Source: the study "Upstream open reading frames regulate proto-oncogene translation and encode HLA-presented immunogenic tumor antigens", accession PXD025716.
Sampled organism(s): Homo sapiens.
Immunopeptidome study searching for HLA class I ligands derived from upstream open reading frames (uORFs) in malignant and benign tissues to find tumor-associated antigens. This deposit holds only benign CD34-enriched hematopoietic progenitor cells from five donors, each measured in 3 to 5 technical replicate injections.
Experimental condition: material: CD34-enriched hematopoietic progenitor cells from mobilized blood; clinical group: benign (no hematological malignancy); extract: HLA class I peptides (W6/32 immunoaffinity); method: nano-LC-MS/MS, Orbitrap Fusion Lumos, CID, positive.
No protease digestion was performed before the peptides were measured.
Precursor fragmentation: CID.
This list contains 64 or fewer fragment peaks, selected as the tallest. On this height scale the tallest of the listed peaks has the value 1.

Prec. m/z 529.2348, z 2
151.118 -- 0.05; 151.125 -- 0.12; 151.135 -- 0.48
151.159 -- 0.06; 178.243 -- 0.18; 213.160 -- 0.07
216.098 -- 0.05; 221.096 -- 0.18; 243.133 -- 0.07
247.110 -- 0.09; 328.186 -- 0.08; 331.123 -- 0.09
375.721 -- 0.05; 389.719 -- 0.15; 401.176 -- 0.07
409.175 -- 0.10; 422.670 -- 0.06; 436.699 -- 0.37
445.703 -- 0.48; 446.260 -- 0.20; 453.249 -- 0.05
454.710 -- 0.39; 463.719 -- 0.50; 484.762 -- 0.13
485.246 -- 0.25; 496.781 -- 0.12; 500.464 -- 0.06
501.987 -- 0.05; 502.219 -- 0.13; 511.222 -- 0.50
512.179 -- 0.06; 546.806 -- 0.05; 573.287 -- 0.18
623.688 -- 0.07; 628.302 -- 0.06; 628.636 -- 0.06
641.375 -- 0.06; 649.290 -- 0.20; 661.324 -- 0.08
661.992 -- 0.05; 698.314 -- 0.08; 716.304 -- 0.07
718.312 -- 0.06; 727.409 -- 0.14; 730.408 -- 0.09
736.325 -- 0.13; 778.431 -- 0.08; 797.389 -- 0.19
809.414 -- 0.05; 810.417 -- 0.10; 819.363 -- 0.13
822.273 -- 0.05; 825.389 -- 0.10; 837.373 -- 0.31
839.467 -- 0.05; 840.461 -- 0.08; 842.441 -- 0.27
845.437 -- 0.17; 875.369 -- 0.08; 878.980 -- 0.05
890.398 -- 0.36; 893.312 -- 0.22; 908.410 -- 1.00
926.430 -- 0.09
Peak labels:
y2 +AM 221.096
y4 +ST 409.175
b5 649.290
b6 +S 736.325
b7 +T 837.373
b8 +A 908.410
b8 2+ 454.710
b6-H2O 718.312
b7-H2O 819.363
b8-H2O 890.398
b8-H2O 2+ 445.703
Likeliest peptide: ERFSESTAM
Posterior probability: 0.99
Also possible: none
Mods: none
Molecular formula: C43H68N12O17S
Monoisotopic mass: 1056.4546 Da
Intensity explained: 33%
Bond coverage: 4 of 8
Measured neutral mass: 1056.455 Da
Residues whose order the peaks leave open: E1-E5
Likely interfering peptide: NRDVPNETL, 2+, precursor 529.27. Ions: b4 485.246, y5 573.287, b7 825.389, b8 926.430